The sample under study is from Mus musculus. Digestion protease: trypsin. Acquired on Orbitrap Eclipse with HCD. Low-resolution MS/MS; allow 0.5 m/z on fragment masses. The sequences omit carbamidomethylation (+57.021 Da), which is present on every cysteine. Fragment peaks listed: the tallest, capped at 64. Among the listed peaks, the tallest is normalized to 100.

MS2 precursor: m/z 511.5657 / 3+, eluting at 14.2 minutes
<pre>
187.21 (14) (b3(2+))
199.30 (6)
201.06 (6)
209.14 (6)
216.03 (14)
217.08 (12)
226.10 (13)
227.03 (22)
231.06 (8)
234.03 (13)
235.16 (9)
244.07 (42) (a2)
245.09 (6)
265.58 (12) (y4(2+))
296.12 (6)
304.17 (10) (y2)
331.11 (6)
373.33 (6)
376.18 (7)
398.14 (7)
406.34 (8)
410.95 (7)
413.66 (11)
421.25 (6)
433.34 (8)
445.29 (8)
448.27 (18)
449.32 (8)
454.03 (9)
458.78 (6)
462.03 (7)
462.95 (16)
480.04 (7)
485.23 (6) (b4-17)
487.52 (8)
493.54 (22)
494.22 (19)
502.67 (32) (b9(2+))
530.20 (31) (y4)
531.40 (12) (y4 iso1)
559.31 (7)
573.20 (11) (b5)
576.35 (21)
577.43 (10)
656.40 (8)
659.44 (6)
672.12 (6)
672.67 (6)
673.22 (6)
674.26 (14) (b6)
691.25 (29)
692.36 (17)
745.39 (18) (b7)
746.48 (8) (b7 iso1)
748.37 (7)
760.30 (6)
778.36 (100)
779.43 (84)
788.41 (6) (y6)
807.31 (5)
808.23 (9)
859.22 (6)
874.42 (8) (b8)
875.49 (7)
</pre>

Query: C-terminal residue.
Arginine [R].

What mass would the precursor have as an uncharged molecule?
1531.675 Da = 3 × (m/z − 1.00728).

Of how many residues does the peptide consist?
Number of residues: 13.

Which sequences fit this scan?
DRTEATAEEPEER (0.99)